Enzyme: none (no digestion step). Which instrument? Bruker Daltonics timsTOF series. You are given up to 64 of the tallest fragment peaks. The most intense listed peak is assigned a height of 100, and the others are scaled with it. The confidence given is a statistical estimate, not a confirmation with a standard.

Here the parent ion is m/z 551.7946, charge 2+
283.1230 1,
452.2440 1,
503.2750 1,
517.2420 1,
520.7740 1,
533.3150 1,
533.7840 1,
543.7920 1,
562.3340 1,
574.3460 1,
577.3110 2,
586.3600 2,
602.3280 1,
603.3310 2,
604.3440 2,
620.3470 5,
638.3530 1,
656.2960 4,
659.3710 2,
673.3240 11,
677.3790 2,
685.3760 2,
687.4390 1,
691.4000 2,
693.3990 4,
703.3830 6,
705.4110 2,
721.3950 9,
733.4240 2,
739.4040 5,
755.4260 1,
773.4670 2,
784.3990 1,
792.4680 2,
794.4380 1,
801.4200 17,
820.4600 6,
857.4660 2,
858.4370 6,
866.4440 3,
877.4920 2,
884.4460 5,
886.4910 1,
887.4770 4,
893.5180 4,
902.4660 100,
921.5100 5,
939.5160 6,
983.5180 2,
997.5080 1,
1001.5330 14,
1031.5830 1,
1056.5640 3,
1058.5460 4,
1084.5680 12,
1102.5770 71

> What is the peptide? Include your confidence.
1) TVTKRFSTY (99%)

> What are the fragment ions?
283.1230 → y2+
452.2440 → b8-H2O++
533.3150 → internal-TKRF
586.3600 → b5+
656.2960 → y5-NH3+
673.3240 → y5+
733.4240 → b6+
784.3990 → y6-NH3+
792.4680 → a7+
801.4200 → y6+
820.4600 → b7+
884.4460 → y7-H2O+
893.5180 → a8+
902.4660 → y7+
921.5100 → b8+
983.5180 → y8-H2O+
1001.5330 → y8+
1102.5770 → precursor+

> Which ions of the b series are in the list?
b5, b6, b7 and b8.